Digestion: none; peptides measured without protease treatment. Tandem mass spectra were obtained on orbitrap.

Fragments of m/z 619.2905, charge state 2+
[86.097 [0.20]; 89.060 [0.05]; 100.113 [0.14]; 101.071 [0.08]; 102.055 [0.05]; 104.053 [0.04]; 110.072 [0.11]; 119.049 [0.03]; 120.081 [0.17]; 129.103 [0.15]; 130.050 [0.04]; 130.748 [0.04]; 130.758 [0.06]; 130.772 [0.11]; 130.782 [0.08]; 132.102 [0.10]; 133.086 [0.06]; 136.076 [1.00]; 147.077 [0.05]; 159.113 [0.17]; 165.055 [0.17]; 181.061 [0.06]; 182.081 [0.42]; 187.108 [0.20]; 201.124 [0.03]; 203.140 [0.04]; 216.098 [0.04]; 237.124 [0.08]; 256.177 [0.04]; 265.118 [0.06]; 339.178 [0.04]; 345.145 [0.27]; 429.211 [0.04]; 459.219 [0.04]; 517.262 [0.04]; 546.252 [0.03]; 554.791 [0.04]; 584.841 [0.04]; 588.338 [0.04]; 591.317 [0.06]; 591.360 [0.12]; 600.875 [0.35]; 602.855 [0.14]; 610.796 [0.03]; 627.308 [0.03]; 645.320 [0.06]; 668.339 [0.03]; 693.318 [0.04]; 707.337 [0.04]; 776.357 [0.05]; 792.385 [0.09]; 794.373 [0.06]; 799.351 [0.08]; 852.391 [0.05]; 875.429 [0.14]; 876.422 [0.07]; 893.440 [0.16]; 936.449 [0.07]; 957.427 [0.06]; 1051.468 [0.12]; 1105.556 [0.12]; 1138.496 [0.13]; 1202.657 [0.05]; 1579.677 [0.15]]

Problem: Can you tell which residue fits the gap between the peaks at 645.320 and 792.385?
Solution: The observed gap, 147.065, agrees with the residue mass of phenylalanine (F), 147.068.

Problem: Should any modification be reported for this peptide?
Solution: No, none to report.

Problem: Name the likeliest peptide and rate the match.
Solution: VSDSKQFTYY
Probability correct: 99%
Also possible: none

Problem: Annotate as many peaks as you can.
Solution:
101.07	Imm-Q
120.08	Imm-F
136.08	Imm-Y
159.11	a2
182.08	y1
187.11	b2
237.12	int TY-CO
265.12	int TY
345.15	y2
459.22	int DSKQ
517.26	b5
627.31	b6-H2O
645.32	b6
792.39	b7
875.43	b8-H2O
876.42	b8-NH3
893.44	b8
936.45	y7
1051.47	y8
1138.50	y9